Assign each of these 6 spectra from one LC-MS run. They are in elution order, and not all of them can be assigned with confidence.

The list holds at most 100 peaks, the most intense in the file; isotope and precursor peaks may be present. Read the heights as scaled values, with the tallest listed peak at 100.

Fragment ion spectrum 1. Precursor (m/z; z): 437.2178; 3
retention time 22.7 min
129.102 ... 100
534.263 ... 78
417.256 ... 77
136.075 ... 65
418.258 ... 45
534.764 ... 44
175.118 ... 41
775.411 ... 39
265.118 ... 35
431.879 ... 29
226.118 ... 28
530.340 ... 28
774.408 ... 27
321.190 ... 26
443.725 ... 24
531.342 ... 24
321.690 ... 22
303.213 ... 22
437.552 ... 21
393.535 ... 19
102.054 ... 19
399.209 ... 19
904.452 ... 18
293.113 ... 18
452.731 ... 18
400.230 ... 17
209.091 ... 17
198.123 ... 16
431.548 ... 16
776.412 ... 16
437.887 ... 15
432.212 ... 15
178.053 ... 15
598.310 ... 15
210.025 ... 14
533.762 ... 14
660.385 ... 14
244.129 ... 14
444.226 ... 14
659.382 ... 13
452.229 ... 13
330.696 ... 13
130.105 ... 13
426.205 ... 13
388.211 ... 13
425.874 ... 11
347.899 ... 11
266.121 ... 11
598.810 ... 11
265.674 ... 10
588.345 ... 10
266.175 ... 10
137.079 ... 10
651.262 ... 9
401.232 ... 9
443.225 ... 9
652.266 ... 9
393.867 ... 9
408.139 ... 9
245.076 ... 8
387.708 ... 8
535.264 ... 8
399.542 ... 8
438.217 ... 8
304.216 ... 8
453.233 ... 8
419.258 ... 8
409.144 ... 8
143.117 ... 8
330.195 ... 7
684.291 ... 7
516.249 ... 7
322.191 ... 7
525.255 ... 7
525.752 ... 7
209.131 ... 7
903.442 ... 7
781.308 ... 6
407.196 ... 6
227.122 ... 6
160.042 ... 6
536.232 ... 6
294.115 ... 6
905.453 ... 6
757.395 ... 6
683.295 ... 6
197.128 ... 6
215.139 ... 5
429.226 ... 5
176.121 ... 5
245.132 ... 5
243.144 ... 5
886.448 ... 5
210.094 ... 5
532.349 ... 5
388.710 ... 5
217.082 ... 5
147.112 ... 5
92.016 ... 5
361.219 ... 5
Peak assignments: 417.256: y(3), 136.075: imm. Y, 418.258: y(3)+i, 175.118: y(1), 265.118: internal YE-CO, 226.118: b(2)-H2O, 530.340: y(4), 774.408: y(6), 321.190: y(5)-H2O²⁺, 303.213: y(2), 102.054: imm. E, 293.113: internal YE, 400.230: y(3)-NH3, 533.762: y(8)²⁺, 244.129: b(2), 659.382: y(5), 452.229: y(7)²⁺, 266.121: internal YE-CO+i, 265.674: y(4)²⁺, 137.079: imm. Y+i, 651.262: b(5), 401.232: y(3)-NH3+i, 443.225: y(7)-H2O²⁺, 408.139: internal YED, 245.076: internal ED, 387.708: y(6)²⁺, 304.216: y(2)+i, 419.258: y(3)+2i, 330.195: y(5)²⁺, 209.131: y(3)²⁺, 407.196: b(3), 227.122: b(2)-H2O+i, 536.232: b(4), 294.115: internal YE+i, 176.121: y(1)+i, 245.132: b(2)+i, 243.144: internal NK, 217.082: internal ED-CO
Plausible peptides:
1. (fo)-SKYEDEINKR, 0.85
Bonds covered: 8 of 9

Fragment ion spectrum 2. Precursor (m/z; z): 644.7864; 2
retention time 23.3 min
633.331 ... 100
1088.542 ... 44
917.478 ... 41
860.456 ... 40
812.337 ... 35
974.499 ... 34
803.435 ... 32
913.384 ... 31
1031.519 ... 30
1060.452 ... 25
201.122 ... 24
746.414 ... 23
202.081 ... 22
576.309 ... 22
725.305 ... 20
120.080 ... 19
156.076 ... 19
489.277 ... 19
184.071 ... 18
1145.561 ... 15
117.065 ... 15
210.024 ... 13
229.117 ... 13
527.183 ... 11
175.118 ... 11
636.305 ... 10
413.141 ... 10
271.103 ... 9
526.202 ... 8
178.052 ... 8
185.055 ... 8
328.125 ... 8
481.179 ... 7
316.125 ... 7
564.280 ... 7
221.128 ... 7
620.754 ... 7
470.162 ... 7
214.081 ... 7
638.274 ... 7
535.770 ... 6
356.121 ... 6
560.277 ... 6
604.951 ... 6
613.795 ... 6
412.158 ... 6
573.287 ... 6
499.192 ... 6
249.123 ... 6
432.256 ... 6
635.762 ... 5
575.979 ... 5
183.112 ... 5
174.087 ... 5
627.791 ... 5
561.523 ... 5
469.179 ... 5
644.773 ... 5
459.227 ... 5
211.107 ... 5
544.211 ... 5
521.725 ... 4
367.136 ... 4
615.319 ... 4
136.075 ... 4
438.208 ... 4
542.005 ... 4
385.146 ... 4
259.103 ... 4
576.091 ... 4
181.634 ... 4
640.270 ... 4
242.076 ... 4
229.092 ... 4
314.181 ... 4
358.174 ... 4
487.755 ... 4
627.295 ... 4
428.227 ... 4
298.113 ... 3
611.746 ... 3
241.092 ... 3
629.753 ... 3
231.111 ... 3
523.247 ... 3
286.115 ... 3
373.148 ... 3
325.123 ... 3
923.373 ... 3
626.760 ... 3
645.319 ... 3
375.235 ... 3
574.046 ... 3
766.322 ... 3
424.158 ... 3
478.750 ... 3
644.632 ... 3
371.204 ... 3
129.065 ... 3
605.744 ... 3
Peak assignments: 812.337: y(8), 913.384: y(9), 1060.452: y(10), 201.122: a(2), 725.305: y(7), 120.080: imm. F, 229.117: b(2), 175.118: y(1), 638.274: y(6), 459.227: b(4)-H2O, 211.107: b(2)-H2O, 521.725: y(10)-H2O²⁺, 358.174: b(3)-H2O, 523.247: y(5), 766.322: b(7)
Plausible peptides:
1. EVFTSSS(fo)SSSSR, 0.80

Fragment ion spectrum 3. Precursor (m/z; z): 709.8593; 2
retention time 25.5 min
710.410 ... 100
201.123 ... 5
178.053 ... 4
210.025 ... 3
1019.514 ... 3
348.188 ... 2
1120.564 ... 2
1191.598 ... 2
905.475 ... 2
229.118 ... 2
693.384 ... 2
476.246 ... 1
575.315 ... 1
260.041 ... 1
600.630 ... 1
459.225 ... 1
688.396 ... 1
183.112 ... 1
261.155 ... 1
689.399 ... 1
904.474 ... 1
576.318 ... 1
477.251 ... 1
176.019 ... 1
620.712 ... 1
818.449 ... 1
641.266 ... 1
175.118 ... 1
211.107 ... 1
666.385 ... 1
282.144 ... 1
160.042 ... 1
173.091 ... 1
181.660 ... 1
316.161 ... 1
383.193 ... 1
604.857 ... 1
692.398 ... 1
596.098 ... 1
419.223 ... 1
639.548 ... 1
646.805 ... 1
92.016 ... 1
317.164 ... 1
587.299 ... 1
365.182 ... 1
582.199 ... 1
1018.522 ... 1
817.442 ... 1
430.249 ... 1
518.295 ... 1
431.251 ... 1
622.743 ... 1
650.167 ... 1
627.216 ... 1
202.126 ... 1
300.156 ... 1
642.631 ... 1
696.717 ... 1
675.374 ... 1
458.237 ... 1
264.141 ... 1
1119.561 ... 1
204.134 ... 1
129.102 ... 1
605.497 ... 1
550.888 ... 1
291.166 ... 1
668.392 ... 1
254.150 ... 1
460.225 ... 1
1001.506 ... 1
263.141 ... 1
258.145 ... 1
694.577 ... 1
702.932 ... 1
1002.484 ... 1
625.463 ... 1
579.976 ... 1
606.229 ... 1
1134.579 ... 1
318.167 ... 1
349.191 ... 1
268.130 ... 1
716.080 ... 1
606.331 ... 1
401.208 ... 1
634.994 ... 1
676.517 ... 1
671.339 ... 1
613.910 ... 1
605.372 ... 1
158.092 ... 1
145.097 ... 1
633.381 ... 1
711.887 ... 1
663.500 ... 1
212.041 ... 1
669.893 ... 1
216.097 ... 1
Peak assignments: no ion series assigned
Plausible peptides: no confident match

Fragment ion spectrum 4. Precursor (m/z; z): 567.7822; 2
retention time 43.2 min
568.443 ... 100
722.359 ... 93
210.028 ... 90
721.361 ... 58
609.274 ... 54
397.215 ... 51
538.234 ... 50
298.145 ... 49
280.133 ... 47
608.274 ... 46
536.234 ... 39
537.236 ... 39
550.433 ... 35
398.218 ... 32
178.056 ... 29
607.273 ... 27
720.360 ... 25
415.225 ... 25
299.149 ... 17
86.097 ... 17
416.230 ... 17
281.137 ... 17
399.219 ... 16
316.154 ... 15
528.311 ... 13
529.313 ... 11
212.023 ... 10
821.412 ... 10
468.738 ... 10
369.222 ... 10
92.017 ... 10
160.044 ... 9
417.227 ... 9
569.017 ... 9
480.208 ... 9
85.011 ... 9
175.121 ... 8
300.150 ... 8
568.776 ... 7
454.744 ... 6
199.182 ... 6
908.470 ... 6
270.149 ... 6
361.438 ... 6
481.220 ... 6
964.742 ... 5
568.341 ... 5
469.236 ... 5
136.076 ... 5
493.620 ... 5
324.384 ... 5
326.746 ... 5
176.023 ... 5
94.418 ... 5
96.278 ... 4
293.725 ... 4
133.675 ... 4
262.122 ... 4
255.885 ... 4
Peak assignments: 397.215: b(4)-H2O, 298.145: b(3)-H2O, 536.234: y(5), 607.273: y(6), 720.360: y(7), 415.225: b(4), 299.149: b(3)-H2O+i, 86.097: imm. L/I, 316.154: b(3), 528.311: b(5), 175.121: y(1), 300.150: b(3)-H2O+2i
Plausible peptides:
1. (fo)-ISSVLAGGSC(cam)R, 0.85
Bonds covered: 5 of 10

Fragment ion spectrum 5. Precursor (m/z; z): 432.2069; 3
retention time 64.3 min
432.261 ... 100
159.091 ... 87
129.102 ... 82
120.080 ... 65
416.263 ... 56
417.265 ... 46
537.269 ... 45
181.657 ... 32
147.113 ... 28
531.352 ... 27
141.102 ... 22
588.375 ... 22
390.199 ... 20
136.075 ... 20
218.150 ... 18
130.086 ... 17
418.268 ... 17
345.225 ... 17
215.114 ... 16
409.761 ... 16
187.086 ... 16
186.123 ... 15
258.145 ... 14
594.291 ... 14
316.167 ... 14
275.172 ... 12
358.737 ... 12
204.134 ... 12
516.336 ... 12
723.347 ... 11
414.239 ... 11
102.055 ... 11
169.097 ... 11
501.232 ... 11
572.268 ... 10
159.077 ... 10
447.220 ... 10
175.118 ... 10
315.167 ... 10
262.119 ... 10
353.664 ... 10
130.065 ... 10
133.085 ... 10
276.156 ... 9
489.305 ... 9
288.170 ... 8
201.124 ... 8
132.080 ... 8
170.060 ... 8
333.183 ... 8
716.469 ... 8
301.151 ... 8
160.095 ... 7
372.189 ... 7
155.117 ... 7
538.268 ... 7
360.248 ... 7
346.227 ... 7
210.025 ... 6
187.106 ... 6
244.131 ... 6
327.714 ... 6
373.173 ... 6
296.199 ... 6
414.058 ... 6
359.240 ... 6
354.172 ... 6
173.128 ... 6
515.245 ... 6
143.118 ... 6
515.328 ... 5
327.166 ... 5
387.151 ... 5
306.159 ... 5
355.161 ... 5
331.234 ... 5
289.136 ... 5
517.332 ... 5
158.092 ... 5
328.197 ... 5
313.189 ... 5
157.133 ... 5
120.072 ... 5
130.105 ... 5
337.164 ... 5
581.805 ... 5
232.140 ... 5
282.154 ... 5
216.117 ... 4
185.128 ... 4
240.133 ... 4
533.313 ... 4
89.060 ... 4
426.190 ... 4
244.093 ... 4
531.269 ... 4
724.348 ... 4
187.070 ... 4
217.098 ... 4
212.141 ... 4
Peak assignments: 159.091: imm. W, 129.102: y(1)-H2O, 120.080: imm. F, 537.269: y(4), 147.113: y(1), 390.199: y(3), 130.086: y(1)-NH3, 186.123: b(1), 258.145: y(2)-H2O, 723.347: y(5), 102.055: imm. E, 501.232: b(4), 572.268: b(5), 353.664: y(5)-NH3²⁺, 276.156: y(2), 301.151: b(2), 160.095: imm. W+i, 372.189: b(3), 538.268: y(4)+i, 373.173: y(3)-NH3, 387.151: internal DAEA, 355.161: b(3)-NH3, 130.105: y(1)-H2O+i, 724.348: y(5)+i
Plausible peptides:
1. (cam)-KDAEAWFNEK, 0.60
2. K(cam)DAEAWFNEK, 0.10
The peaks do not settle the modification site.

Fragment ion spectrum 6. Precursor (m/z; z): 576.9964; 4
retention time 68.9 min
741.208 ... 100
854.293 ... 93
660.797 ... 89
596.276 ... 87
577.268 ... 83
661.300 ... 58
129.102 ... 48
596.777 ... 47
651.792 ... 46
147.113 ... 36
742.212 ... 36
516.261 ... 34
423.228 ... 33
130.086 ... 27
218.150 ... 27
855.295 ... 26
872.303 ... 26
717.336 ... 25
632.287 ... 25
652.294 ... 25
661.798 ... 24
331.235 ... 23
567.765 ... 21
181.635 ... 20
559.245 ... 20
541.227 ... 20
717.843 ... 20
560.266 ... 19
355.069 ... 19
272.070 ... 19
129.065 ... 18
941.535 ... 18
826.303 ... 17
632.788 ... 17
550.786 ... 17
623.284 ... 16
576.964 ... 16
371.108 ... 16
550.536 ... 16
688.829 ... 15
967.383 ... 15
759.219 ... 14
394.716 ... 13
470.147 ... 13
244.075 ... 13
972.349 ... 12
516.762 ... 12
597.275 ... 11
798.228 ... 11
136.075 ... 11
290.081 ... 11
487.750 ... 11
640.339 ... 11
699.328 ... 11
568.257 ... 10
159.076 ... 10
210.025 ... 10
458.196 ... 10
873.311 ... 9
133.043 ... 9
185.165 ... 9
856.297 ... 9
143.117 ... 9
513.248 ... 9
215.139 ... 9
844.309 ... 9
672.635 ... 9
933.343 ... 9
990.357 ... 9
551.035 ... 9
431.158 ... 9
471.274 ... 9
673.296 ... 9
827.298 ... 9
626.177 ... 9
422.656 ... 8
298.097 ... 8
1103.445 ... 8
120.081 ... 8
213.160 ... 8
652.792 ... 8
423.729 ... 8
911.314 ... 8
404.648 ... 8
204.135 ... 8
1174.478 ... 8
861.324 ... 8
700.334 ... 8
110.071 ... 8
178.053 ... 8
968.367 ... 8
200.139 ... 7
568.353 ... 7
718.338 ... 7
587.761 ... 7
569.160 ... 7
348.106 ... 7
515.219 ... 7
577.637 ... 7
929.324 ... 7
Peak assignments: 741.208: b(6)-H2O, 854.293: b(7)-H2O, 660.797: y(11)²⁺, 596.276: y(10)²⁺, 661.300: y(11)²⁺+i, 129.102: y(1)-H2O, 596.777: y(10)²⁺+i, 651.792: y(11)-H2O²⁺, 147.113: y(1), 742.212: b(6)-H2O+i, 516.261: y(9)²⁺, 423.228: y(7)²⁺, 130.086: y(1)-NH3, 218.150: y(2), 855.295: b(7)-H2O+i, 872.303: b(7), 717.336: y(12)²⁺, 652.294: y(11)-H2O²⁺+i, 661.798: y(11)²⁺+2i, 331.235: y(3), 717.843: y(12)²⁺+i, 272.070: b(2)-H2O, 371.108: b(6)-H2O²⁺, 967.383: b(8)-H2O, 759.219: b(6), 470.147: internal C(cam)HGD, 516.762: y(9)²⁺+i, 597.275: y(10)²⁺+2i, 290.081: b(2), 873.311: b(7)+i, 133.043: imm. C(cam), 856.297: b(7)-H2O+2i, 844.309: a(7), 672.635: y(17)³⁺, 626.177: b(5)-H2O, 298.097: internal C(cam)H, 652.792: y(11)-H2O²⁺+2i, 423.729: y(7)²⁺+i, 110.071: imm. H, 200.139: y(2)-H2O, 587.761: y(10)-NH3²⁺, 569.160: b(4)-H2O, 515.219: internal ADD(cam)R
Plausible peptides:
1. EC(cam)C(cam)HGDLLEC(cam)ADD(cam)RADLAK, 0.25
2. EC(cam)C(cam)HGDLLEC(cam)ADDRAD(cam)LAK, 0.25
3. EC(cam)C(cam)HGDLLEC(cam)AD(cam)DRADLAK, 0.20
The peaks do not settle the modification site.

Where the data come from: The biological source of the sample is Mus musculus. Proteins were cut into peptides with trypsin. The fragmentation method was HCD, and the measurements were made on Orbitrap Eclipse.